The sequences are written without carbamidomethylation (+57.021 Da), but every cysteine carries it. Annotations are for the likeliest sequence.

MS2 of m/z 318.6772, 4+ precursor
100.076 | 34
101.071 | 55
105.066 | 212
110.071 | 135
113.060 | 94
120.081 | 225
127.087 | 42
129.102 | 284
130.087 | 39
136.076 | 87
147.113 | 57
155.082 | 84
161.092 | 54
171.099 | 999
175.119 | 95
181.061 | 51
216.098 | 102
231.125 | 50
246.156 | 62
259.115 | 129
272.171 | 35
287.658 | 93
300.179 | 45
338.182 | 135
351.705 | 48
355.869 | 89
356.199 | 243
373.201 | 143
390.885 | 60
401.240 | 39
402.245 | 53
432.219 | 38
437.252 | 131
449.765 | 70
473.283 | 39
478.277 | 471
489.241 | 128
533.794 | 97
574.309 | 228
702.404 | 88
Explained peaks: y1 at 175.119, y2 at 338.182, y3 at 437.252, y4 at 574.309, y4++ at 287.658, y5 at 702.404, y5++ at 351.705, y6++ at 401.240, y7++ at 449.765, y7+++ at 300.179, y8++ at 478.277, y10+++ at 390.885, y9-NH3++ at 533.794, a2 at 161.092, imm(Q) at 101.071, imm(H) at 110.071, imm(Y) at 136.076
ID: TSQGPVKHVYR - near certain, 99%
Mods: none
Formula: C56H90N18O16
Monoisotopic mass: 1270.6782 Da
Mass error: +1.2 ppm
Explained intensity: 37%
Cleavages seen: 9 of 10
Protein match: BTB/POZ domain-containing protein KCTD2 (KCTD2, Q14681)
Observed mass: 1270.680 Da
Residues whose order the peaks leave open: S2-Q3

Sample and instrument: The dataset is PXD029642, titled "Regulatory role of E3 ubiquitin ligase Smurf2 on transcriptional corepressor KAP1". This one is from Homo sapiens. Sample conditions: strain: HEK293T; material: cells; genotype: FLAG-KAP1 overexpression. The proteins were cleaved with trypsin. These are HCD spectra acquired on Q Exactive.